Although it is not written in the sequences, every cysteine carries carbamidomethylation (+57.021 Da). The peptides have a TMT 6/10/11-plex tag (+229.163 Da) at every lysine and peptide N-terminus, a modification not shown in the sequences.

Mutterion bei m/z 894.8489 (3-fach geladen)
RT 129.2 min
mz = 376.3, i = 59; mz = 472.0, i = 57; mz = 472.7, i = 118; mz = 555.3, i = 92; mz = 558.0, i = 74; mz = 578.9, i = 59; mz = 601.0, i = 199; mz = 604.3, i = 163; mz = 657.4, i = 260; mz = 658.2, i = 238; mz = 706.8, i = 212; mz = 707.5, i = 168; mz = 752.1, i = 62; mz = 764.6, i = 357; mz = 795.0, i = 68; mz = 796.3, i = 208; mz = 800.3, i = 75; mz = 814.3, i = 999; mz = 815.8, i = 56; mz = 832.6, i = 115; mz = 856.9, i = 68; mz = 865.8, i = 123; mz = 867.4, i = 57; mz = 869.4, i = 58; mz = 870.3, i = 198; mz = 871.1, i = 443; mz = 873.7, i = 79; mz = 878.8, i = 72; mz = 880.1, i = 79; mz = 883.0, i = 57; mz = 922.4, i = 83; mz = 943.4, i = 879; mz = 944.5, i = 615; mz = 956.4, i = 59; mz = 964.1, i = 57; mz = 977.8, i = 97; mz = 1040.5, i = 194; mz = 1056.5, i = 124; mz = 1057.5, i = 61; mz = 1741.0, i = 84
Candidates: {"TNILSSQQVIVDVLPNQPMK": "good, 90%"}
Formula: C113[13C]8H206N28[15N]2O35S; Matched intensity: 64%; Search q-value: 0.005; Residues the ladder does not order: T1-I3, L4-V9, P15-Q17, P18-M19
Identified fragments:
- 376.3: y1
- 472.7: y6++
- 558.0: b3
- 601.0: b9++
- 604.3: y3
- 657.4: b10++
- 706.8: b11++
- 764.6: b12++
- 814.3: b13++
- 870.3: b14++
- 943.4: y6
- 944.5: y6 M+1
- 956.4: b7-NH3
- 1040.5: b17++
- 1056.5: y7
- 1057.5: y7 M+1

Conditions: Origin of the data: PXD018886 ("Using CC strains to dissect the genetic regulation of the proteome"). The sample was obtained from Mus musculus. Conditions of this sample: material: liver; strain: Collaborative Cross inbred strains (mixed); mixed: 10 Collaborative Cross mice of both sexes plus pooled reference channel. enzyme=trypsin. The instrument was Orbitrap Fusion Lumos, and the fragmentation method was CID. Fragment masses are of low resolution, good to about 0.5 m/z.